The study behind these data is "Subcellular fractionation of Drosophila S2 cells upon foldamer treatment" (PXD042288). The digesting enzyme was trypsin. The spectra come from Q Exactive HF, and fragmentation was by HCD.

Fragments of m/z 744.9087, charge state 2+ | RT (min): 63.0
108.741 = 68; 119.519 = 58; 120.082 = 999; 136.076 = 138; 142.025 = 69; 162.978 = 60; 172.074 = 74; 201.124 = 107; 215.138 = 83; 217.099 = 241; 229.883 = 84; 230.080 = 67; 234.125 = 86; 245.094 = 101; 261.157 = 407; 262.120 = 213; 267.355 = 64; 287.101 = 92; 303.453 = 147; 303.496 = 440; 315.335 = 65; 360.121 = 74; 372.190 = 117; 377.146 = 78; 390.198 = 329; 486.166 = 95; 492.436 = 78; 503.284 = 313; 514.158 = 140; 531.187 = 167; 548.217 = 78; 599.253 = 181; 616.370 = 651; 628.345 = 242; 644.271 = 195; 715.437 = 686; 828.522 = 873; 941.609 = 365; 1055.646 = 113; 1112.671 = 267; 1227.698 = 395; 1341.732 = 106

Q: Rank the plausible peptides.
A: FNDGNLLVLLEGGK [very high]

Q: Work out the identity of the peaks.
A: 120.082 [imm. F], 828.522 [y8], 715.437 [y7], 616.370 [y6], 261.157 [y3], 1227.698 [y12], 941.609 [y9], 390.198 [y4], 503.284 [y5], 1112.671 [y11], 262.120 [b2], 644.271 [b6-NH3], 531.187 [b5-NH3], 372.190 [y4-H2O], 1055.646 [y10], 1341.732 [y13], 245.094 [b2-NH3], 287.101 [internal NDG], 234.125 [a2], 548.217 [b5], 377.146 [b3], 360.121 [b3-NH3], 230.080 [internal ND]

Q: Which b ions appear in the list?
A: b2, b3 and b5.

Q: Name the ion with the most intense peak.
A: m/z 120.082 represents imm. F, namely the immonium ion of phenylalanine.

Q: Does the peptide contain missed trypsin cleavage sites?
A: The peptide contains none.

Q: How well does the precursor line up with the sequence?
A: That is an error of +3.0 ppm, since the calculated m/z is 744.9065.